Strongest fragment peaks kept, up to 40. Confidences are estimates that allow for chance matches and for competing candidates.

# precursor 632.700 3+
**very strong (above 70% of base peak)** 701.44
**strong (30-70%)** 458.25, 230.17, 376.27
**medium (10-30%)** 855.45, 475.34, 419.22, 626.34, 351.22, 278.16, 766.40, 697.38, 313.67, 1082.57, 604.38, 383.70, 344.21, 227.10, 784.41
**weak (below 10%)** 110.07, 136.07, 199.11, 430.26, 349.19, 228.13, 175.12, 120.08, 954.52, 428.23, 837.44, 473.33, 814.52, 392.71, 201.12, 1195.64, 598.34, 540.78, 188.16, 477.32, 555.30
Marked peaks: 376.27 is y1 +K(tmt), 475.34 is y2 +V, 604.38 is y3 +E, 701.44 is y4 +P, 351.22 is y4 2+, 814.52 is y5 +I, 344.21 is b1 +(tmt)-N, 458.25 is b2 +N, 555.30 is b3 +P, 626.34 is b4 +A, 697.38 is b5 +A, 784.41 is b6 +S, 855.45 is b7 +A, 954.52 is b8 +V, 1082.57 is b9 +Q, 766.40 is b6-H2O, 837.44 is b7-H2O, 430.26 is a2, 598.34 is a4, 199.11 is PE-CO internal, 227.10 is PE internal, 228.13 is VQ internal, 230.17 is whole tag
Putative IDs:
1. (tmt)-NNPAASAVQIPEVK(tmt) (0.99)
Modifications: a TMT 6/10/11-plex tag on the N-terminus and a TMT 6/10/11-plex tag on K14
Monoisotopic mass: 1895.0882 Da
Explained intensity: 77%
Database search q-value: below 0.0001
Precursor neutral mass: 1895.078 Da

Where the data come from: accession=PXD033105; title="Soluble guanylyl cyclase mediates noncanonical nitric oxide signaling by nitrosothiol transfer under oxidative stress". Organisms in this study: Mus musculus and Rattus norvegicus. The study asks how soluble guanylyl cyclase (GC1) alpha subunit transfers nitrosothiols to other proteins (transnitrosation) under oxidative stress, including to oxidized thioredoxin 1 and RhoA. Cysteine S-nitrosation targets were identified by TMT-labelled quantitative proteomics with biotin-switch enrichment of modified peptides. The digestion used trypsin. The data come from Q Exactive HF.